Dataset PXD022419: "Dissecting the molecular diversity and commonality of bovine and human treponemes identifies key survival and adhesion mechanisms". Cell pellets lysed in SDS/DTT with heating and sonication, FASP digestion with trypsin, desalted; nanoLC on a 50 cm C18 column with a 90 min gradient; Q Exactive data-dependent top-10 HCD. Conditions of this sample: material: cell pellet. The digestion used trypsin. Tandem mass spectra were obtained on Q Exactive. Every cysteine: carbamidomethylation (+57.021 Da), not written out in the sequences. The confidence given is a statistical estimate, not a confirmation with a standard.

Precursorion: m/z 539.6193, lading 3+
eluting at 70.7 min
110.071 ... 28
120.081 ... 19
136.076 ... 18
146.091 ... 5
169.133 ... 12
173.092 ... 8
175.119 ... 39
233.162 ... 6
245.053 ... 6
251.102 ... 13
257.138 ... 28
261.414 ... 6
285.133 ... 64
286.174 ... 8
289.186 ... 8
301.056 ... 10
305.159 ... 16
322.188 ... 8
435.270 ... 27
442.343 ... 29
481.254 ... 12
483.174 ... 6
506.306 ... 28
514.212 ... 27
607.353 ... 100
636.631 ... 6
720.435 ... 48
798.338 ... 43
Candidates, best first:
1. HFPVSDDVITAIFR | 0.99
Formula: C75H113N19O21 | Monoisotopic mass: 1615.8358 Da | Share of listed intensity explained: 80% | Cleavages seen: 9 of 13 | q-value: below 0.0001
Labelled peaks: y1 175.12, y2 322.19, y3 435.27, y4 506.31, y5 607.35, y6 720.44, b2 285.13, b4 481.25, b7 798.34, y2-NH3 305.16, a2 257.14, internal-TA 173.09, internal-ITA 286.17, internal-PVSDD 514.21, Imm-H 110.07, Imm-F 120.08